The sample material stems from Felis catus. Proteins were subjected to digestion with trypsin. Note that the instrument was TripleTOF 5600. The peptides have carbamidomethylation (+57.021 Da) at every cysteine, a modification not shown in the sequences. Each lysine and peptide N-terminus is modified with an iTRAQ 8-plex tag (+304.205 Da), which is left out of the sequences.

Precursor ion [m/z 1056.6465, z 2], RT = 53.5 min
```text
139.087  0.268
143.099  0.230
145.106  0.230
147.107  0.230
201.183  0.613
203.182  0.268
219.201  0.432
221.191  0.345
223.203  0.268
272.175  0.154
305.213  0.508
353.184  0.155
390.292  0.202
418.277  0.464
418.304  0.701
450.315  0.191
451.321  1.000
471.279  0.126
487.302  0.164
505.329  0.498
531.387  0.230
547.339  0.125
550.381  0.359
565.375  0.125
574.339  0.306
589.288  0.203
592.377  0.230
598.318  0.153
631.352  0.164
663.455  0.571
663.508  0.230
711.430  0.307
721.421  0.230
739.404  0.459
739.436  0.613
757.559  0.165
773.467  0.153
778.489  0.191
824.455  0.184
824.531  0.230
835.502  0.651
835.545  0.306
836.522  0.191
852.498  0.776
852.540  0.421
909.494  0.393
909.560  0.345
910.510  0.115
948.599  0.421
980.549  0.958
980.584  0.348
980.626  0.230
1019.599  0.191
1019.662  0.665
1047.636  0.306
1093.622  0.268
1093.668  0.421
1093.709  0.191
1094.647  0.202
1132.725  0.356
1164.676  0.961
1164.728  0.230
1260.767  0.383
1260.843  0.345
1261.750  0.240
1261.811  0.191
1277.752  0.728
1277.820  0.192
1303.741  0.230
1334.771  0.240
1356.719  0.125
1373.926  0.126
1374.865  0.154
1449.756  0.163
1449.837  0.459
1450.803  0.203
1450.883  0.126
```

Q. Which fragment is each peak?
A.
| m/z | ion |
|---|---|
| 451.32 | y1 |
| 1164.68 | b9 |
| 852.50 | b5 |
| 1277.75 | b10 |
| 418.30 | b1 |
| 739.44 | b4 |
| 305.21 | tag ion |
| 505.33 | b2 |
| 1449.84 | b12 |
| 948.60 | y6 |
| 1093.67 | b8 |
| 1260.77 | y10 |
| 550.38 | y2 |
| 1132.73 | y8 |
| 980.58 | b7 |
| 711.43 | a4 |
| 574.34 | b3-H2O |
| 1047.64 | p-H2O²⁺ |
| 721.42 | b4-H2O |
| 778.49 | y4 |

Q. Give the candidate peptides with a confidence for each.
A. LSSFIGAIAIGDLVK
P(correct): 0.99